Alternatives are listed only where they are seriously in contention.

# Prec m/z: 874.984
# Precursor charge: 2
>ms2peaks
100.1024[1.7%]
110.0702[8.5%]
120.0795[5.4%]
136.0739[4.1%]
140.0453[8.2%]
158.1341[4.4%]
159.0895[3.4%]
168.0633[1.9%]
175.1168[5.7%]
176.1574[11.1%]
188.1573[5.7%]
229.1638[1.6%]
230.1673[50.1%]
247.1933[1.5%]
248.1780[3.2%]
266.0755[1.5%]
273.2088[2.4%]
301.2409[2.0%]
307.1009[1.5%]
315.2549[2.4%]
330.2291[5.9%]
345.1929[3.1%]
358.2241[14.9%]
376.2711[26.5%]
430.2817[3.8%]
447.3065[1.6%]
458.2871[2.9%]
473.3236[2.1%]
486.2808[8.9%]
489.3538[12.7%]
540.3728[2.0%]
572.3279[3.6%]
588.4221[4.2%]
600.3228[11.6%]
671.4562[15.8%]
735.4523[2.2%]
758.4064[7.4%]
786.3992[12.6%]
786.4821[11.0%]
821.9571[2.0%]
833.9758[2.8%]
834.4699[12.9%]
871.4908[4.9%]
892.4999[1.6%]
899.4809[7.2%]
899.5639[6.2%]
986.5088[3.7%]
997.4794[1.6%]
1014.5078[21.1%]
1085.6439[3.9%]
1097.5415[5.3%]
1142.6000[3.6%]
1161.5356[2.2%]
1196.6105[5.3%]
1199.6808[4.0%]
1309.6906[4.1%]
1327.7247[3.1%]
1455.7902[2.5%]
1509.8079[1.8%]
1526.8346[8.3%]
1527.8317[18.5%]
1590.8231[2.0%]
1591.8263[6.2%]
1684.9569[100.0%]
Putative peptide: (+229.16)-QQNWIDM(+15.99)VLK(+229.16)
Estimated confidence: secure, 99%
Next best: none found
Modified residues: a TMT 6/10/11-plex tag on the N-terminus, oxidation on M7 and a TMT 6/10/11-plex tag on K10
Elemental formula: C73[13C]8H131N17[15N]2O21S
Measured neutral mass: 1747.953 Da
Stretches of unproven order: none
Peak assignments: [(376.2711, "y(1)"), (489.3538, "y(2)"), (588.4221, "y(3)"), (735.4523, "y(4)"), (358.2241, "b(1)"), (486.2808, "b(2)"), (600.3228, "b(3)"), (786.3992, "b(4)"), (899.4809, "b(5)"), (1014.5078, "b(6)"), (1161.5356, "b(7)"), (671.4562, "y(4)-CH4SO"), (786.4821, "y(5)-CH4SO"), (899.5639, "y(6)-CH4SO"), (1085.6439, "y(7)-CH4SO"), (1199.6808, "y(8)-CH4SO"), (997.4794, "b(6)-NH3"), (1097.5415, "b(7)-CH4SO"), (1196.6105, "b(8)-CH4SO"), (1309.6906, "b(9)-CH4SO"), (330.2291, "a(1)"), (458.2871, "a(2)"), (572.3279, "a(3)"), (758.4064, "a(4)"), (871.4908, "a(5)"), (986.5088, "a(6)"), (159.0895, "imm. W"), (230.1673, "whole tag")]

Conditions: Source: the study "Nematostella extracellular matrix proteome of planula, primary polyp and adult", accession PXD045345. Species sampled: Nematostella vectensis. Sample conditions: material: decellularized mesoglea (extracellular matrix). Proteins were digested with trypsin. The mass spectrometer used for acquisition was Q Exactive.